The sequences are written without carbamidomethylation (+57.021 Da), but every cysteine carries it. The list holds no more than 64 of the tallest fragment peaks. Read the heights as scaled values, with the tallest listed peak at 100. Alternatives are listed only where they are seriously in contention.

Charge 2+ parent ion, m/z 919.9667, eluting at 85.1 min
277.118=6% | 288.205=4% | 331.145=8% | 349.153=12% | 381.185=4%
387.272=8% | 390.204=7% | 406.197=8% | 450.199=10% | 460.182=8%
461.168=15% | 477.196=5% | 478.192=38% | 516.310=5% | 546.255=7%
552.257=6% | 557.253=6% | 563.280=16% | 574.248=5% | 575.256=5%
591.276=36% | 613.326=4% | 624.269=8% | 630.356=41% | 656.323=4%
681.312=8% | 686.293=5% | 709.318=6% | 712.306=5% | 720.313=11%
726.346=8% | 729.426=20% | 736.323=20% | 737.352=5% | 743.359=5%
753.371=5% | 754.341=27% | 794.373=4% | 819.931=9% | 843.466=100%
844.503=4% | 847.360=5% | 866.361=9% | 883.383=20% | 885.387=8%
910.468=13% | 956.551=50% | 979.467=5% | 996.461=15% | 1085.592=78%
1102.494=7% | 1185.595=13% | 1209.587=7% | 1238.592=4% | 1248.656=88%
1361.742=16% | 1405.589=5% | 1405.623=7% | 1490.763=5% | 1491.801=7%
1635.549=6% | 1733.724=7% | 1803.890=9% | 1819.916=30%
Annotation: 288.205 -> y2 +LR, 387.272 -> y3 +V, 516.310 -> y4 +E, 630.356 -> y5 +N, 729.426 -> y6 +V, 843.466 -> y7 +N, 956.551 -> y8 +I, 1085.592 -> y9 +E, 1248.656 -> y10 +Y, 1361.742 -> y11 +L, 349.153 -> b3 +SNF, 478.192 -> b4 +E, 591.276 -> b5 +L, 754.341 -> b6 +Y, 883.383 -> b7 +E, 996.461 -> b8 +I, 1209.587 -> b10 +NV, 613.326 -> y5-NH3, 460.182 -> b4-H2O, 461.168 -> b4-NH3, 574.248 -> b5-NH3, 736.323 -> b6-H2O, 866.361 -> b7-NH3, 450.199 -> a4, 563.280 -> a5, 726.346 -> a6, 277.118 -> int(FE), 390.204 -> int(FEL), 406.197 -> int(ELY)
Shortlist:
#1 SNFELYEINVNEVLR: confident
PTMs: none; Monoisotopic mass: 1837.9210 Da; Precursor mass error: -1.2 ppm; Explained intensity: 73%; Backbone bonds with an ion: 11 of 14

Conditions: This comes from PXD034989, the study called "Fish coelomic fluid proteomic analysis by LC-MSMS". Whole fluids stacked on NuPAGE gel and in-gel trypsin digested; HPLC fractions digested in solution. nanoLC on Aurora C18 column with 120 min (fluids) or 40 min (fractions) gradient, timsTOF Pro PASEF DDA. The digesting enzyme was trypsin. The peptides were measured on timsTOF Pro.